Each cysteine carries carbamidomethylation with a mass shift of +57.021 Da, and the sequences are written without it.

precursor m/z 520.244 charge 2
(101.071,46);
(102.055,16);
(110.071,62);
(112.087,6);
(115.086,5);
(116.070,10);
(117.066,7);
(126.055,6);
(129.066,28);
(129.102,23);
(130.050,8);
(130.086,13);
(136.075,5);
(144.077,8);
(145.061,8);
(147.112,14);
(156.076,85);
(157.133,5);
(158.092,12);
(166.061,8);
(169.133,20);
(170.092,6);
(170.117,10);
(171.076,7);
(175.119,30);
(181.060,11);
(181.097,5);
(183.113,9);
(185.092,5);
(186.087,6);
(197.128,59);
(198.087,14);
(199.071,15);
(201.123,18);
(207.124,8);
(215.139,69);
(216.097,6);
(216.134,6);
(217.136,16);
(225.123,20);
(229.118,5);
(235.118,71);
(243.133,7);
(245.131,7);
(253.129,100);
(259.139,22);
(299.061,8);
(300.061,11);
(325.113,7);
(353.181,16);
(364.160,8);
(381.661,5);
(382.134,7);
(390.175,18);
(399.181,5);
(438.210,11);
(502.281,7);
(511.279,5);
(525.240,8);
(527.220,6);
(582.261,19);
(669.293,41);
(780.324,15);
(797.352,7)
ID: EIQSGSGQPH (99%)
Cleavages seen: 7 of 9
Protein match: Bm7169, isoform g; Bm7169, isoform h (Bm7169, A0A4E9FUD2)
Residues: 667-676
Precursor neutral mass: 1038.473 Da
Peak labels:
immonium Q	101.071
a1	102.055
immonium H	110.071
internal SG-CO	117.066
internal SG	145.061
y1	156.076
internal GQ-CO	158.092
internal GQ	186.087
internal QS-H2O	198.087
a2	215.139
internal QS	216.097
b2-H2O	225.123
y2-H2O	235.118
b2	243.133
y2	253.129
b3-H2O	353.181
y3-NH3	364.160
y8-H2O^2	390.175
y8^2	399.181
y4	438.210
y5	525.240
y6	582.261
y7	669.293
y8-NH3	780.324
y8	797.352

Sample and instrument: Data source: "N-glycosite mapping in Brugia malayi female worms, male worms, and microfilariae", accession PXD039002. Origin (species): Brugia malayi. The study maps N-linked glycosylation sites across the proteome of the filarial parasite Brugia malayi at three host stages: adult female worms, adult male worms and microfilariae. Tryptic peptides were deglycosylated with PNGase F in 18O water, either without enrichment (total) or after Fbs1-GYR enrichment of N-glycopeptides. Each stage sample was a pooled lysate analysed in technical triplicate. The sample: material: microfilariae; time: microfilariae; treatment: PNGase F deglycosylation in 18O water; extract: total tryptic peptides (no enrichment). Digest: trypsin. Acquired on Q Exactive with HCD.